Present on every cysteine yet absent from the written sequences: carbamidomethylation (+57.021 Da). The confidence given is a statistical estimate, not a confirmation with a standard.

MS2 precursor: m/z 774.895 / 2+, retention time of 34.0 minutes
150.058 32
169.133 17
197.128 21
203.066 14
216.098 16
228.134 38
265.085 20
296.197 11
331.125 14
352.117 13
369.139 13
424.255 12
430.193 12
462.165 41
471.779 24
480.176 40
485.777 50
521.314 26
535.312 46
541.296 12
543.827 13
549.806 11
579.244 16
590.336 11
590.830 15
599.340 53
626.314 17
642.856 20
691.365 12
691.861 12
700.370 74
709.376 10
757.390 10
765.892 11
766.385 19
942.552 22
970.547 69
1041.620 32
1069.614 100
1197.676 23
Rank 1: IGRKFGDPVVQSDM
Match probability: 0.90
Formula: C67H109N19O21S | Calculated monoisotopic mass: 1547.7766 Da | Backbone bonds with an ion: 5 of 13 | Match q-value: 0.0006 | Species: Homo sapiens | Termini: one end was not made by the enzyme | Order not shown by the fragments: I1-V9
Peak annotations: b10 = 1069.614 | b13²⁺ = 700.370 | b9 = 970.547 | b11²⁺ = 599.340 | b9²⁺ = 485.777 | b10²⁺ = 535.312 | y4-H2O = 462.165 | y4 = 480.176 | internal VQ = 228.134 | y1 = 150.058 | a10 = 1041.620 | b11 = 1197.676 | a9 = 942.552 | internal PV = 197.128 | b12²⁺ = 642.856 | y2 = 265.085 | precursor-NH3²⁺ = 766.385 | internal PV-CO = 169.133 | internal PVVQSD = 626.314 | internal QS = 216.098 | y5 = 579.244 | b11-NH3²⁺ = 590.830 | internal QSD = 331.125 | internal SD = 203.066 | y3 = 352.117 | internal PVVQ = 424.255 | b13-NH3²⁺ = 691.861 | internal VQSD = 430.193 | b13-H2O²⁺ = 691.365 | b11-H2O²⁺ = 590.336 | precursor-H2O²⁺ = 765.892 | internal PVV = 296.197

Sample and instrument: The sample under study is from Homo sapiens. The sample: strain: HEK 293T; extract: chymotrypsin digest. The sample was digested using chymotrypsin. MS instrument: Q Exactive | fragmentation: HCD.